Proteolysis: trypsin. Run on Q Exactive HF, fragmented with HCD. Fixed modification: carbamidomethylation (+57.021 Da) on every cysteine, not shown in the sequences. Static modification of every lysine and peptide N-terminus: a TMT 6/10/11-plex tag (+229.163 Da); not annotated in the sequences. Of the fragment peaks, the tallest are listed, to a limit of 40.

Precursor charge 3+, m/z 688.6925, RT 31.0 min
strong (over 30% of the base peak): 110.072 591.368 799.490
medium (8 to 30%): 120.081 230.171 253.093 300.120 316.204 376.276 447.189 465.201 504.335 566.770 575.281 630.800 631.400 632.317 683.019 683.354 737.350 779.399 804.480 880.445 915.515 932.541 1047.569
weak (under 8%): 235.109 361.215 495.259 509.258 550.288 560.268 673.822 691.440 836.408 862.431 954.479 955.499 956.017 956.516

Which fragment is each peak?
H immonium at 110.072; F immonium at 120.081; intact tag at 230.171; internal-HD at 253.093; b1 at 361.215; y1 at 376.276; y2 at 504.335; b7²⁺ at 509.258; b8²⁺ at 566.770; y3 at 591.368; b9²⁺ at 630.800; p-NH3³⁺ at 683.019; p-NH3³⁺ 13C at 683.354; b11²⁺ at 737.350; b5 at 779.399; y5 at 804.480; b6-H2O at 862.431; b6 at 880.445; y6-NH3 at 915.515; y6 at 932.541; y7 at 1047.569

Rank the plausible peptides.
- MVGDFTHDQNVSQK | 99%

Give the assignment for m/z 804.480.
m/z: 804.480 | Ion: y5 | Description: the last 5 residues (NVSQK), charge 1+

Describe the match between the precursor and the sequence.
The calculated m/z equals 688.6910; accordingly, the error equals +2.2 ppm.

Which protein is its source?
Nucleoporin 205 (Nup205, A0A8I5ZJ67), residues 974 to 987.

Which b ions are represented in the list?
b1, b5, b6, b7, b8, b9 and b11.